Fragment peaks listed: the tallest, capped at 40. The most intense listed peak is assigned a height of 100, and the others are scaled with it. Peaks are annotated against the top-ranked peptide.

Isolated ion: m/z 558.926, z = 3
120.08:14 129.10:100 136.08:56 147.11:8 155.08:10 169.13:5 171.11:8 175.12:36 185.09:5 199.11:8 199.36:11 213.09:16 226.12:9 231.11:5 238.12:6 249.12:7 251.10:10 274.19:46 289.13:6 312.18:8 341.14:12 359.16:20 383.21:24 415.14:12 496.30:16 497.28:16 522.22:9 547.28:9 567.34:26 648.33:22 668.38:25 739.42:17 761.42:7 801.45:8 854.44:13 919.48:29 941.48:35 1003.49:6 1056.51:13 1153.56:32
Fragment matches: 175.12: y1 +R | 312.18: y2 +H | 383.21: y3 +A | 496.30: y4 +I | 567.34: y5 +A | 668.38: y6 +T | 739.42: y7 +A | 854.44: y8 +D | 941.48: y9 +S | 1056.51: y10 +D | 1153.56: y11 +P | 359.16: b3 +[Carbamidomethyl]-VSD | 522.22: b4 +Y | 226.12: b2-H2O | 341.14: b3-H2O | 129.10: a1 | 185.09: int PD-CO | 213.09: int PD | 415.14: int PDSD | 136.08: imm. Y
Leading candidate: [Carbamidomethyl]-VSDYPDSDATAIAHR
Match confidence: favoured
Observed mass: 1673.756 Da

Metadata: The sample was prepared from Schistosoma mansoni. Sample conditions: material: esophageal fragment of adult worm; time: adult, 45 days after mouse infection. Digestion was done with trypsin. Instrument | Q Exactive HF.